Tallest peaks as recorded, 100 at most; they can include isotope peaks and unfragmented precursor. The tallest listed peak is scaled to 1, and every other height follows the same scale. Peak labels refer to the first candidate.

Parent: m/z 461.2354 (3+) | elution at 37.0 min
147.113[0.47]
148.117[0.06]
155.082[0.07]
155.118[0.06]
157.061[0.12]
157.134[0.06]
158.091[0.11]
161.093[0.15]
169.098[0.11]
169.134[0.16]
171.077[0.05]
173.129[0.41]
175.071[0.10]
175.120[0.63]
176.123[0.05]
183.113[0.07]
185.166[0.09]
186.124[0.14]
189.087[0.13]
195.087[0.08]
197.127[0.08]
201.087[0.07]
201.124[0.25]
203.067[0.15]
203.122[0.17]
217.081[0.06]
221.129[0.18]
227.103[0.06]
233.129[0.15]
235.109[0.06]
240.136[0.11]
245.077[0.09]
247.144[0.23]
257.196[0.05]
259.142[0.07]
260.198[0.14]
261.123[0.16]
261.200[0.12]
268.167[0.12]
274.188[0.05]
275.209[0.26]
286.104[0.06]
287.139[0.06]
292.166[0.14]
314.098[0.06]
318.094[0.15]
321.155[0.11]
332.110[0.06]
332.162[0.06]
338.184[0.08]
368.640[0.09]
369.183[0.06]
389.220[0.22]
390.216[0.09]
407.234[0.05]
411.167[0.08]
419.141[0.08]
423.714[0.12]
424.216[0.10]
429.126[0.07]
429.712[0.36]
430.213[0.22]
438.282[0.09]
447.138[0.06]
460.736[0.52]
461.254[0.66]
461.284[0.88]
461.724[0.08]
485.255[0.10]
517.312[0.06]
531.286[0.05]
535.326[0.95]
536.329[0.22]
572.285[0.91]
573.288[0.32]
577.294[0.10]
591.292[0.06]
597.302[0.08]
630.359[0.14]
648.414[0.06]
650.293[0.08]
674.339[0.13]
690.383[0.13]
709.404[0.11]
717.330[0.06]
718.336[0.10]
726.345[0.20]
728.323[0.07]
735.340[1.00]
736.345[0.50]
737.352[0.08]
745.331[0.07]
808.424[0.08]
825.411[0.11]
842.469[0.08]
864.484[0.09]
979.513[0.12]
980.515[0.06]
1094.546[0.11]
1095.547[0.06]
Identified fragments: 147.113 y1, 275.209 y2, 535.326 y4, 268.167 y4^2, 648.414 y5, 864.484 y7, 979.513 y8, 1094.546 y9, 591.292 y10^2, 201.124 b2, 257.196 y2-H2O, 517.312 y4-H2O, 183.113 b2-H2O, 173.129 a2, 314.098 internal DES-H2O, 318.094 internal SDD, 332.110 internal DES, 389.220 internal PYK, 419.141 internal TSDD, 447.138 internal SDDE, 148.117 y1 13C, 536.329 y4 13C, 980.515 y8 13C, 1095.547 y9 13C
Ranking:
- VTSDDESIPYKK, high
PTMs: none
Calculated mass: 1380.6773 Da
Share of listed intensity explained: 25%
Precursor neutral mass: 1380.684 Da
Residues the ladder does not order: V1-T2, E6-S7, P9-Y10

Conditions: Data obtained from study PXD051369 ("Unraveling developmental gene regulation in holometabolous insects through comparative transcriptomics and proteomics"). The material is from Bombyx mori. Sample conditions: material: whole animal; time: pupa, day 3 post-pupation; stage: pupa. Proteolytic enzyme: trypsin. The measurements used Orbitrap Exploris 480 as the mass spectrometer and HCD for fragmentation.